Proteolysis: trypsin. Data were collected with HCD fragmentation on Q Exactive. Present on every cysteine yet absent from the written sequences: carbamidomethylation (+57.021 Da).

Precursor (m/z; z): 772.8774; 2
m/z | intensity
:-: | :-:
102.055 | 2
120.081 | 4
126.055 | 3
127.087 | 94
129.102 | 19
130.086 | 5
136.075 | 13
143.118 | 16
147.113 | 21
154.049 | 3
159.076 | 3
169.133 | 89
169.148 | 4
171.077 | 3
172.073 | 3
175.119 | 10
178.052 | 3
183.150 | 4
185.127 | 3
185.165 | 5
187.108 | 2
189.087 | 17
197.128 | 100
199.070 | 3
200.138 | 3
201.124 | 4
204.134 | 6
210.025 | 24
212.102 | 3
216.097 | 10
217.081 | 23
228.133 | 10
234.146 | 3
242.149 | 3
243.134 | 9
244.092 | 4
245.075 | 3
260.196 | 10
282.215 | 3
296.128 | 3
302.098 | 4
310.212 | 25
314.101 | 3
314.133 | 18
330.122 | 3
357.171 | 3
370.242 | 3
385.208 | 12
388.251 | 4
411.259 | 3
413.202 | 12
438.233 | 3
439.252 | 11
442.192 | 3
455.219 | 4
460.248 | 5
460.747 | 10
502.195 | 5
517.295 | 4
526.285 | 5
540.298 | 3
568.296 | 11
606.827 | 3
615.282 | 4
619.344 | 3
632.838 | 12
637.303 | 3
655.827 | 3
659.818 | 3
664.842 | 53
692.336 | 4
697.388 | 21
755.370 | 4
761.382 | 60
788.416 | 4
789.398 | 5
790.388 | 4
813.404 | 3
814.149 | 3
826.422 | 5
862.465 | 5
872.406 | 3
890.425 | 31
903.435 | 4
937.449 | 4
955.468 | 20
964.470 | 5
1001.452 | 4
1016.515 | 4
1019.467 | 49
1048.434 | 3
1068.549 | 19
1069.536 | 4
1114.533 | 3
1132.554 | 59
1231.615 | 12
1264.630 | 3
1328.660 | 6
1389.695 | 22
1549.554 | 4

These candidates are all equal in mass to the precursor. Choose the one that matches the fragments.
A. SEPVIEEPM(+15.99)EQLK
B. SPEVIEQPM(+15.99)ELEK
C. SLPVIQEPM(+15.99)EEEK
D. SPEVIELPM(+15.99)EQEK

Best fit: A
The counts of b and y ions that match are 15 for A, 8 for B, 2 for C and 8 for D.

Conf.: high, 99%
Annotation: 102.055 [imm(E)]; 129.102 [y1-18]; 130.086 [y1-17]; 147.113 [y1]; 189.087 [a2]; 199.070 [b2-18]; 217.081 [b2]; 260.196 [y2]; 296.128 [b3-18]; 310.212 [internal PVI]; 314.133 [b3]; 370.242 [y3-18]; 385.208 [a4]; 388.251 [y3]; 413.202 [b4]; 439.252 [internal EPVI]; 502.195 [internal PM(+15.99)EQ]; 517.295 [y4]; 526.285 [b5]; 568.296 [internal PVIEE]; 615.282 [internal PM(+15.99)EQL]; 632.838 [y11-64^2]; 655.827 [y11-18^2]; 664.842 [y11^2]; 697.388 [y6-64]; 761.382 [y6]; 826.422 [y7-64]; 872.406 [y7-18]; 890.425 [y7]; 955.468 [y8-64]; 1001.452 [y8-18]; 1019.467 [y8]; 1068.549 [y9-64]; 1114.533 [y9-18]; 1132.554 [y9]; 1231.615 [y10]; 1328.660 [y11]